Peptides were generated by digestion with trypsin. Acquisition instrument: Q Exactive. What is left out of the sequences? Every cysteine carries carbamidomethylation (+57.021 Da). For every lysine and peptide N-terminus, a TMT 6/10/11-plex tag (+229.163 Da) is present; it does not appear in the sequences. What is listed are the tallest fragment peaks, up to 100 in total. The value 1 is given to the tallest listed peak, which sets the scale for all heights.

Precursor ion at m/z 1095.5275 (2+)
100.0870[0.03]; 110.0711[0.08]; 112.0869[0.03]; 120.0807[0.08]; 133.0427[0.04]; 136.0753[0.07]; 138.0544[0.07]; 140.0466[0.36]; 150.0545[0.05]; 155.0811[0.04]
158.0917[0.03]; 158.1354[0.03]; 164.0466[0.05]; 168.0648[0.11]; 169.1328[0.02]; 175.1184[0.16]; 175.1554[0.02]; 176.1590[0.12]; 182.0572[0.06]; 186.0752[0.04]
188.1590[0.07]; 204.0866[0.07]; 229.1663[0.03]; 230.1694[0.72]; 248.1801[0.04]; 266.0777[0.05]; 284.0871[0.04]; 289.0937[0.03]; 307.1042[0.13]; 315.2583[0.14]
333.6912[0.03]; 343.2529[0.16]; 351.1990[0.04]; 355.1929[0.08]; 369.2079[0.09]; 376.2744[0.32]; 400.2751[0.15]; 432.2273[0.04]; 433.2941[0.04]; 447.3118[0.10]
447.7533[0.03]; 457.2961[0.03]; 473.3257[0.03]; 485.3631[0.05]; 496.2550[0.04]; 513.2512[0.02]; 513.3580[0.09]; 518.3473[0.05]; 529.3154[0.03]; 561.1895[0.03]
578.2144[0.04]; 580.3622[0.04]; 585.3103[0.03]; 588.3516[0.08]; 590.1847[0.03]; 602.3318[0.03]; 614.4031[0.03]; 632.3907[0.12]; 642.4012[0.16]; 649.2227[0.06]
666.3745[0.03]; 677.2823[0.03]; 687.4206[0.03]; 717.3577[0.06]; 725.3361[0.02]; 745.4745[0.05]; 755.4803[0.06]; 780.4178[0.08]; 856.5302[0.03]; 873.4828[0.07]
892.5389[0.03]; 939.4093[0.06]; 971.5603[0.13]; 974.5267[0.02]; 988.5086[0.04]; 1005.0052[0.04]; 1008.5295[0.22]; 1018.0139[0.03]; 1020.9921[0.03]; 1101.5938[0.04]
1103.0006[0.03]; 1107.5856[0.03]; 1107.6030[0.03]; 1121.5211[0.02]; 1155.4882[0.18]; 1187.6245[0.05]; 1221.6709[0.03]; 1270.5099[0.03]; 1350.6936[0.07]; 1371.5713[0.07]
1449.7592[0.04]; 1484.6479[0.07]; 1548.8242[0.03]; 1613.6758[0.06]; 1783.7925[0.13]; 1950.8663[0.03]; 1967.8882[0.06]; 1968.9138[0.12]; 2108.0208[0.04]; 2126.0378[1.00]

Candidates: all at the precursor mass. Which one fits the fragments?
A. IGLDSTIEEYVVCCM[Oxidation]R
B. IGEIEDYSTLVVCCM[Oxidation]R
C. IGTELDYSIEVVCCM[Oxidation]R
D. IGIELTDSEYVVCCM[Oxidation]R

Pick D, IGIELTDSEYVVCCM[Oxidation]R. Matched b and y fragment ions: 8 for A, 8 for B, 7 for C and 12 for D.

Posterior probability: 0.99
What each peak is: y(1) 175.1184; b(1) 343.2529; b(2) 400.2751; b(3) 513.3580; b(4) 642.4012; b(5) 755.4803; b(6) 856.5302; b(7) 971.5603; b(9) 1187.6245; b(10) 1350.6936; b(11) 1449.7592; b(12) 1548.8242; y(1)-17 158.0917; y(4)-64 578.2144; y(5)-64 677.2823; y(7)-64 939.4093; y(9)-64 1155.4882; y(10)-64 1270.5099; y(12)-64 1484.6479; y(15)-64 1783.7925; a(1) 315.2583; a(3) 485.3631; a(4) 614.4031; imm R-17 112.0869; imm C(cam) 133.0427; imm Y 136.0753; cleaved tag 230.1694